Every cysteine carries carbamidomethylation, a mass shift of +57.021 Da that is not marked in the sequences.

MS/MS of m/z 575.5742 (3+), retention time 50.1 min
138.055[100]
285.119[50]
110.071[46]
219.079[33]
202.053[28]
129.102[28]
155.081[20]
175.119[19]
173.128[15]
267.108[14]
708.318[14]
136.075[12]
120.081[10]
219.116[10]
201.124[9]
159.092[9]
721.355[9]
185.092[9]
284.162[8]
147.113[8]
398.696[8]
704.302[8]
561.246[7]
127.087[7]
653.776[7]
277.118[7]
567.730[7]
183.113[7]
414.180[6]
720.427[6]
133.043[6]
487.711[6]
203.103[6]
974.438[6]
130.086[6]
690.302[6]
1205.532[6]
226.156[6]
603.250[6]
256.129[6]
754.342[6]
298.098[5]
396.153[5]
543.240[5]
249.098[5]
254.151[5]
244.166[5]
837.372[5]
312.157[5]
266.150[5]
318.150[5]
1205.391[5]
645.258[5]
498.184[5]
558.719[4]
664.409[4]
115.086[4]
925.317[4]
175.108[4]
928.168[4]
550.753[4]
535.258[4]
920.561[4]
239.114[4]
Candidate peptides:
1. AM[+15.9949]VTTACHEFFEHE, probability 90%
PTMs: oxidation on M2
Formula: C74H105N19O25S2
Calculated monoisotopic mass: 1723.6970 Da
Precursor mass error: +2.2 ppm
Explained intensity: 39%
From protein: Protein S100-B (S100B, P04271)
Taxon: Homo sapiens
Measured neutral mass: 1723.701 Da
Order not fixed by the main ion series: A1-M2, H8-E9, F11-E12, H13-E14
Assignments: immonium H = 110.07, immonium F = 120.08, immonium C(cam) = 133.04, b2-CH4SO = 155.08, b2 = 219.08, b3-CH4SO = 254.15, y2-H2O = 267.11, y2 = 285.12, b3 = 318.15, y3-H2O = 396.15, int HEF = 414.18, y7++ = 487.71, int ACHE = 498.18, y8-H2O++ = 558.72, y4 = 561.25, y8++ = 567.73, y9++ = 603.25, y10++ = 653.78, y5-H2O = 690.30, y11++ = 704.30, y5 = 708.32

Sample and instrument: Organism of origin: Homo sapiens. Recorded for this sample: clinical group: histologically normal; time: adult; material: frontal cortex; extract: basic reversed-phase peptide fractionation; method: basic reversed-phase fractionation, LTQ Orbitrap Elite; fraction: 21. Fragment ions were generated by HCD.